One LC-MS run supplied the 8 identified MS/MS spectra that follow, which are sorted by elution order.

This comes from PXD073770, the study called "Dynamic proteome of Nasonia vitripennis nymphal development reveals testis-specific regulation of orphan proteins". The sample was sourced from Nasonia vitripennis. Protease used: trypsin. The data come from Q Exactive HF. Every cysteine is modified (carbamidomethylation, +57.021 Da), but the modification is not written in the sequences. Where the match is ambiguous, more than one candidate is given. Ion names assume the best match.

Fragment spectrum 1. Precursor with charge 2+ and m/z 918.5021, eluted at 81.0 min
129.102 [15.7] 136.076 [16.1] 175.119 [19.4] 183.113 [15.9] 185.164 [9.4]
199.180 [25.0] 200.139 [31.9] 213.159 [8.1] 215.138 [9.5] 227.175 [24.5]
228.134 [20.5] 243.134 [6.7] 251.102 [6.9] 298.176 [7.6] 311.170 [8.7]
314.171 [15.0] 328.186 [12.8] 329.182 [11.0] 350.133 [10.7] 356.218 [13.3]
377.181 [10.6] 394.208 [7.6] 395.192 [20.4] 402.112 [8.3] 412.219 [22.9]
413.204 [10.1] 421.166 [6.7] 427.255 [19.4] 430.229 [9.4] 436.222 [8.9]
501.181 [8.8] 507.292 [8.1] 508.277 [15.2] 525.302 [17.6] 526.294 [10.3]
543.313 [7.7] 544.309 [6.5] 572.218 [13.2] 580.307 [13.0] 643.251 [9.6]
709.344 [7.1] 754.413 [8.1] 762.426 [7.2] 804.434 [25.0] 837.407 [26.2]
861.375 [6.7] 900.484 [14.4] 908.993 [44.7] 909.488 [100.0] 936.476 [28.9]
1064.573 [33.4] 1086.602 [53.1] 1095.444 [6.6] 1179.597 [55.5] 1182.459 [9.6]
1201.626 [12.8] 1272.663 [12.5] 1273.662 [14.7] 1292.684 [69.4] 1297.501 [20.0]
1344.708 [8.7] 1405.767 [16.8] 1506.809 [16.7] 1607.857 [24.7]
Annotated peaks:
175.119: y1 +R
580.307: y4 +YLE
709.344: y5 +E
837.407: y6 +Q
936.476: y7 +V
1064.573: y8 +K
1179.597: y9 +D
1292.684: y10 +I
1405.767: y11 +I
1506.809: y12 +T
1607.857: y13 +T
804.434: y13++
228.134: b2 +QV
329.182: b3 +T
430.229: b4 +T
543.313: b5 +I
311.170: b3-H2O
412.219: b4-H2O
413.204: b4-NH3
525.302: b5-H2O
200.139: a2
908.993: precursor-H2O++
909.488: precursor-NH3++
199.180: II-CO internal
215.138: TI internal
227.175: II internal
243.134: LE internal
136.076: imm. Y
Candidate: QVTTIIDKVQEYLER via the M+1 peak
Confidence: very high, 99%

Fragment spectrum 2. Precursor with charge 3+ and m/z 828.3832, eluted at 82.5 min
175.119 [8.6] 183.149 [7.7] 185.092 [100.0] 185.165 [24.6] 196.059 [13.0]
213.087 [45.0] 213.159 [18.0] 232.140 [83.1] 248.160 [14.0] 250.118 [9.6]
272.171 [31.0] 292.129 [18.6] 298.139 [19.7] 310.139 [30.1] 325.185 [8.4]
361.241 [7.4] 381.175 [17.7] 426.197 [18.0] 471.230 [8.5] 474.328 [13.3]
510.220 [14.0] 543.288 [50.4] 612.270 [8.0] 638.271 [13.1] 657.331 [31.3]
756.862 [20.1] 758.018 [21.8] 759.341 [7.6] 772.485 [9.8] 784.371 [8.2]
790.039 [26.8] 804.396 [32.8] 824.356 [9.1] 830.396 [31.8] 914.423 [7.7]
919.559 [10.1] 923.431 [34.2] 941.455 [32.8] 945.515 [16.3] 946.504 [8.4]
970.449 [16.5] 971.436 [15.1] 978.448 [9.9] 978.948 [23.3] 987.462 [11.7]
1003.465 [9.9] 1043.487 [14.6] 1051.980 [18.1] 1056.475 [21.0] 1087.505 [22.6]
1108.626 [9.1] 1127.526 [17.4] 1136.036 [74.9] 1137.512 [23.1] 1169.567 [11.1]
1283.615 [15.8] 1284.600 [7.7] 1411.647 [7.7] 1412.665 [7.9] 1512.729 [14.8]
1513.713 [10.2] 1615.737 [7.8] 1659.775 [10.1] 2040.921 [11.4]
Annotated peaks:
175.119: y1 +R
232.140: y2 +G
543.288: y5 +PVD
657.331: y6 +N
804.396: y7 +F
941.455: y8 +H
471.230: y8++
1056.475: y9 +D
1169.567: y10 +L
1283.615: y11 +N
1411.647: y12 +Q
1512.729: y13 +T
756.862: y13++
1659.775: y14 +F
830.396: y14++
923.431: y15++ +W
987.462: y16++ +Q
1051.980: y17++ +E
1087.505: y18++ +A
1136.036: y19++ +P
790.039: y20+++ +P
213.087: b2 +DP
310.139: b3 +P
381.175: b4 +A
510.220: b5 +E
638.271: b6 +Q
824.356: b7 +W
971.436: b8 +F
914.423: y15-H2O++
978.448: y16-H2O++
978.948: y16-NH3++
1043.487: y17-NH3++
1127.526: y19-NH3++
292.129: b3-H2O
185.092: a2
298.139: PAE internal
426.197: PAEQ internal
759.341: PAEQWF internal
Candidate: DPPAEQWFTQNLDHFNPVDGR
Confidence: very high, 99%

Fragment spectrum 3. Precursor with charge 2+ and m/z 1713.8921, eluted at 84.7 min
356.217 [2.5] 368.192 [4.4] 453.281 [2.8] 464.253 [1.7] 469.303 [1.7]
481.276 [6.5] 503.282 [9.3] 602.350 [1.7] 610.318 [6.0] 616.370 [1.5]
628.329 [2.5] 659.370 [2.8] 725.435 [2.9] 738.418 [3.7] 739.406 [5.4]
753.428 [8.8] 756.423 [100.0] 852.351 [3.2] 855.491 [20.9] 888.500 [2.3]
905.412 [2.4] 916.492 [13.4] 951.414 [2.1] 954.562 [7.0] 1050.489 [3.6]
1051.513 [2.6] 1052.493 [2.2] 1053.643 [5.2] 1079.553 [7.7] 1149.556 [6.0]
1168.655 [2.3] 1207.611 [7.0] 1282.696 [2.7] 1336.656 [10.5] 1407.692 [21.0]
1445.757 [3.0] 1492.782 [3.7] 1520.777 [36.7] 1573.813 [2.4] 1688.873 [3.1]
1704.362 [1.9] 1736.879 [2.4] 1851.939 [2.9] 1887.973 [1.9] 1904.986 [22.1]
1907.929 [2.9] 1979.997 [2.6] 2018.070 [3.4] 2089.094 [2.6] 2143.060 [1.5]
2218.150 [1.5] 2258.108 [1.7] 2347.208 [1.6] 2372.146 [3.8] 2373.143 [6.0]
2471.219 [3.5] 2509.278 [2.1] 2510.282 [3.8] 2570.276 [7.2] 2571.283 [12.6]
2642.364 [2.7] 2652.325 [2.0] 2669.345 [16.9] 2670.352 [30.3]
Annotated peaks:
503.282: y4
602.350: y5 +V
659.370: y6 +G
756.423: y7 +P
855.491: y8 +V
954.562: y9 +V
1053.643: y10 +V
1168.655: y11 +D
1282.696: y12 +N
1445.757: y13 +Y
1573.813: y14 +Q
1736.879: y15 +Y
1904.986: y17 +PA
2018.070: y18 +L
2089.094: y19 +A
2218.150: y20 +E
2509.278: y22 +YQ
356.217: b3 +IIE
469.303: b4 +L
616.370: b5 +F
753.428: b6 +H
916.492: b7 +Y
1079.553: b8 +Y
1207.611: b9 +Q
1336.656: b10 +E
1407.692: b11 +A
1520.777: b12 +L
1688.873: b14 +PA
1851.939: b15 +Y
1979.997: b16 +Q
2143.060: b17 +Y
2372.146: b19 +ND
2471.219: b20 +V
2570.276: b21 +V
2669.345: b22 +V
738.418: y7-H2O
739.406: y7-NH3
1887.973: y17-NH3
2652.325: b22-NH3
725.435: a6
888.500: a7
1492.782: a12
1704.362: precursor-NH3++
368.192: PGVN internal
481.276: PGVNI internal
610.318: PGVNIE internal
2373.143: b19 M+1
2510.282: y22 M+1
2571.283: b21 M+1
2670.352: b22 M+1
Candidate: IIELFHYYQEALPAYQYNDVVVPGVNIEK via the M+2 peak
Confidence: very high, 99%

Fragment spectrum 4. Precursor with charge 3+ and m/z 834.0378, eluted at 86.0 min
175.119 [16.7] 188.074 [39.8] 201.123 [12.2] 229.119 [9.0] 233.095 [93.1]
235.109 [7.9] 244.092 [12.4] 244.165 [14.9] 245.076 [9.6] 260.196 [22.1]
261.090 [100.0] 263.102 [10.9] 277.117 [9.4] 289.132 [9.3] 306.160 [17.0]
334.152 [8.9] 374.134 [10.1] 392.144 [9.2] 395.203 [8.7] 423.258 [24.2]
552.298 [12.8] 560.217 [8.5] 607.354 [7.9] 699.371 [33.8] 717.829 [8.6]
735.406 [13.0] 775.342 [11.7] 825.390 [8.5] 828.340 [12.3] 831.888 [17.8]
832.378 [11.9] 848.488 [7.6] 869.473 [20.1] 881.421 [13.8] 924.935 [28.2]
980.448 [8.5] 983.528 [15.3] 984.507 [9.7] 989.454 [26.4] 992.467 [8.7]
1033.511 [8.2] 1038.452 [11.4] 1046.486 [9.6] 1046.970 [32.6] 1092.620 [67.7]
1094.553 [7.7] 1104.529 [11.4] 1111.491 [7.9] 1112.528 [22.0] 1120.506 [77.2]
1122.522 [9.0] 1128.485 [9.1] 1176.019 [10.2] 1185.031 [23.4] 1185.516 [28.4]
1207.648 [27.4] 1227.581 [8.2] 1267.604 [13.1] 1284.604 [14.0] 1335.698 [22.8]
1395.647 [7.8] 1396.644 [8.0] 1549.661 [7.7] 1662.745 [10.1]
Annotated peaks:
260.196: y2 +IK
423.258: y3 +Y
552.298: y4 +E
699.371: y5 +F
869.473: y7 +GI
983.528: y8 +N
1227.581: y10 +DE
1284.604: y11 +G
1549.661: y13 +D(na)Q
775.342: y13++
1662.745: y14 +L
831.888: y14++
881.421: y15++ +V
924.935: y16++ +S
989.454: y17++ +E
1046.970: y18++ +D
1120.506: y19++ +F
1185.031: y20++ +E
261.090: b2 +ME
1094.553: y9-H2O
1267.604: y11-NH3
1395.647: y12-NH3
980.448: y17-H2O++
1038.452: y18-NH3++
1111.491: y19-H2O++
1176.019: y20-H2O++
233.095: a2
235.109: FD-CO internal
244.092: EN internal
245.076: DE internal
263.102: FD internal
277.117: EF internal
374.134: EFD-H2O internal
392.144: EFD internal
1396.644: y12-NH3 M+1
Candidate: MEFDESVLDQGDENGIFEYIK + a sodium ion in place of a proton (+21.982 Da) (site open)
Confidence: high, 90%

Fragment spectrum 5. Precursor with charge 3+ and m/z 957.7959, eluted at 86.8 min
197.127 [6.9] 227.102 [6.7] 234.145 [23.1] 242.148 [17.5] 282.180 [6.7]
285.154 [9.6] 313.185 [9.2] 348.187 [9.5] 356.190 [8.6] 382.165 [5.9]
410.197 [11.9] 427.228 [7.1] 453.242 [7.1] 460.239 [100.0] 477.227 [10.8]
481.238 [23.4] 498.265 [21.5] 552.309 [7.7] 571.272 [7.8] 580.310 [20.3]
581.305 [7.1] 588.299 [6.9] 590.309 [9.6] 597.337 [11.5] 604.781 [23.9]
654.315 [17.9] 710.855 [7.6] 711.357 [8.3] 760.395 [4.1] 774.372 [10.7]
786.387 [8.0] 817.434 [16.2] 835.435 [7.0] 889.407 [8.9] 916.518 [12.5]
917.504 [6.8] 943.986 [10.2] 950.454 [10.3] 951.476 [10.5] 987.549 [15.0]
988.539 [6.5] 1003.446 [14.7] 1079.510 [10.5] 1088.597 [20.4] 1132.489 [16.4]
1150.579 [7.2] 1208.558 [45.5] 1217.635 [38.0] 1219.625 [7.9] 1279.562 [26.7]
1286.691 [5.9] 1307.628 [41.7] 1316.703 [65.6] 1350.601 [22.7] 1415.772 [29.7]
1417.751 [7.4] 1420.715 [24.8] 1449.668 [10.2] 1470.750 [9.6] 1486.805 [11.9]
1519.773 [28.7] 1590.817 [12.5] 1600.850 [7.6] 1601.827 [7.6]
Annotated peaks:
234.145: y2 +SK
460.239: y4 +PE
588.299: y5 +Q
774.372: y6 +W
889.407: y7 +D
1003.446: y8 +N
1132.489: y9 +E
1279.562: y10 +F
1350.601: y11 +A
1449.668: y12 +V
835.435: b7
950.454: b8 +D
1079.510: b9 +E
1208.558: b10 +E
604.781: b10++
1307.628: b11 +V
654.315: b11++
1420.715: b12 +L
710.855: b12++
1519.773: b13 +V
760.395: b13++
1590.817: b14 +A
571.272: y5-NH3
817.434: b7-H2O
227.102: PE internal
711.357: b12++ M+1
Candidate: AFVRDVFDEEVLVAFENDWQPESK via the M+2 peak
Confidence: very high, 99%

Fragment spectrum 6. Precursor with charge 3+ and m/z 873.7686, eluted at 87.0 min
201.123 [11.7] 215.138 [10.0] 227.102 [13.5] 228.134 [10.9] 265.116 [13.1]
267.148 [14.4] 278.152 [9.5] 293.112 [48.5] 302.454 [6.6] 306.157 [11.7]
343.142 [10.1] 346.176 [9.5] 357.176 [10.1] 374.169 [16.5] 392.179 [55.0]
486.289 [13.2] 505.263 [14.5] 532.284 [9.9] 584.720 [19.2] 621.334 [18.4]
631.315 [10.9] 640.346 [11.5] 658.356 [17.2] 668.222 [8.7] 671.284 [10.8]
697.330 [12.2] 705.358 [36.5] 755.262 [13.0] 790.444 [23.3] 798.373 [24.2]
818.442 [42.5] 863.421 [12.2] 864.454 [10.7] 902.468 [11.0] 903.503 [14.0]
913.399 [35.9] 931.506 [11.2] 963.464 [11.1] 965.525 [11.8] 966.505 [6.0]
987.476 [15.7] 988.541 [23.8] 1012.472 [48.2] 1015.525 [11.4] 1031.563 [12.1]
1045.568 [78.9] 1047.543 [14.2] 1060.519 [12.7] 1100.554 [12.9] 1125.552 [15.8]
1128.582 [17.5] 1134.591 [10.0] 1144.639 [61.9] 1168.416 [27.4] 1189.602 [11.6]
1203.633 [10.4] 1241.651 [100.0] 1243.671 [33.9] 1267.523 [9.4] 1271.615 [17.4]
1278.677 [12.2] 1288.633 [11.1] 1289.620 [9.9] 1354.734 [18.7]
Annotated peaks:
306.157: y2 +MR
697.330: y5 +YVE
798.373: y6 +T
913.399: y7 +D
1012.472: y8 +V
1125.552: y9 +I
658.356: b6
640.346: b6-H2O
Candidate: SKTPMIPEDLTDYIVDTYVEMR via the M+3 peak
Confidence: high, 90%

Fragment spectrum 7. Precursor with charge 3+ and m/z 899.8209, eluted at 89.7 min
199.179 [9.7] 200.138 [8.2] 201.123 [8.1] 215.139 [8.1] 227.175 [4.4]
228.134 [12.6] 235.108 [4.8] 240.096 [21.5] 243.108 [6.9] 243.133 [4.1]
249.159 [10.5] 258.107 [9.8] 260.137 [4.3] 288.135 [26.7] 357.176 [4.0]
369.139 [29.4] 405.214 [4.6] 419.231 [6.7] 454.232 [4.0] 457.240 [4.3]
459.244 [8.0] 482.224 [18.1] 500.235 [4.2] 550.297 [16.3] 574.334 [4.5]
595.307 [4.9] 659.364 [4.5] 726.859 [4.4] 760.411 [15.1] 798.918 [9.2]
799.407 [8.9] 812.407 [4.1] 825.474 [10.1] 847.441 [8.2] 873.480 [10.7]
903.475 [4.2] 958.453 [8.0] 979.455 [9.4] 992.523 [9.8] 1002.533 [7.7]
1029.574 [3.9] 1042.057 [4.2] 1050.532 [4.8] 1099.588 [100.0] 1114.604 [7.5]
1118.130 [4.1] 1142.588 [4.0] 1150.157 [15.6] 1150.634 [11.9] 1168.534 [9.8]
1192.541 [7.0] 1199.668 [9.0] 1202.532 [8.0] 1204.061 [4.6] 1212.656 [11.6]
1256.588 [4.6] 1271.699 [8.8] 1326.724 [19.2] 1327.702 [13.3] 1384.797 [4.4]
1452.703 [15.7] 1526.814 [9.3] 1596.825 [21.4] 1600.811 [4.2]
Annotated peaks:
459.244: y3 +FHR
659.364: y5 +SI
760.411: y6 +T
873.480: y7 +I
1002.533: y8 +E
1099.588: y9 +P
550.297: y9++
1212.656: y10 +I
1326.724: y11 +N
1526.814: y13 +SL
992.523: y17++
1042.057: y18++ +V
258.107: b2 +EQ
500.235: b4 +EL
1596.825: b14
240.096: b2-H2O
369.139: b3-H2O
482.224: b4-H2O
595.307: b5-H2O
1050.532: b9-H2O
199.179: LL-CO internal
200.138: LN-CO internal
201.123: SL internal
215.139: LT internal
227.175: LL internal
228.134: LN internal
243.133: EL internal
357.176: NEL internal
Candidate: EQELLVNELTSLNIPEITSIFHR via the M+2 peak
Confidence: very high, 99%

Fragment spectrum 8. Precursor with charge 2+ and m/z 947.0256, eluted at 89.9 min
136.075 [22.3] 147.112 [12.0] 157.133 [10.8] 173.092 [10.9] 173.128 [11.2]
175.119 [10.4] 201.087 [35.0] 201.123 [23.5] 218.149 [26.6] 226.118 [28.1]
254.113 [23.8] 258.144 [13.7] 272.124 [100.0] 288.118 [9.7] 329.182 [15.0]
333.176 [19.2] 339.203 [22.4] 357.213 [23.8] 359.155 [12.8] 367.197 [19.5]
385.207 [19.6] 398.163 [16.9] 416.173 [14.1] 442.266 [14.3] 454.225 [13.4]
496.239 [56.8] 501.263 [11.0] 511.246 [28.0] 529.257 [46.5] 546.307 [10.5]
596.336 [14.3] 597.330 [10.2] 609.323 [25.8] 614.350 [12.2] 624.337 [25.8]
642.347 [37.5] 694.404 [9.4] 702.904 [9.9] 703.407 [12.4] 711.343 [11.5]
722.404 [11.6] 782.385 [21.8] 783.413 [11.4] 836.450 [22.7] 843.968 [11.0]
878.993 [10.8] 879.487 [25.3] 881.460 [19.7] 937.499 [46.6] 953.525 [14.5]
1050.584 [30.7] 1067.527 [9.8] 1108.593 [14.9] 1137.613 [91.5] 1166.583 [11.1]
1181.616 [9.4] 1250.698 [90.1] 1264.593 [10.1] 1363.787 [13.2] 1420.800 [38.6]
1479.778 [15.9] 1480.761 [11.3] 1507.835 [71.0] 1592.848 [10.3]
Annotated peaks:
147.112: y1 +K
218.149: y2 +A
333.176: y3 +D
496.239: y4 +Y
609.323: y5 +I
722.404: y6 +L
836.450: y7 +N
937.499: y8 +T
1050.584: y9 +L
1137.613: y10 +S
1250.698: y11 +L
1363.787: y12 +I
1420.800: y13 +G
1507.835: y14 +S
201.087: b2 +EA
272.124: b3 +A
385.207: b4 +I
529.257: b6 +SG
642.347: b7 +I
201.123: y2-NH3
254.113: b3-H2O
367.197: b4-H2O
454.225: b5-H2O
511.246: b6-H2O
624.337: b7-H2O
173.092: a2
357.213: a4
501.263: a6
614.350: a7
258.144: ISG internal
329.182: LTN internal
442.266: LTNL internal
136.075: imm. Y
Candidate: EAAISGILSLTNLIYDAK via the M+1 peak
Confidence: very high, 99%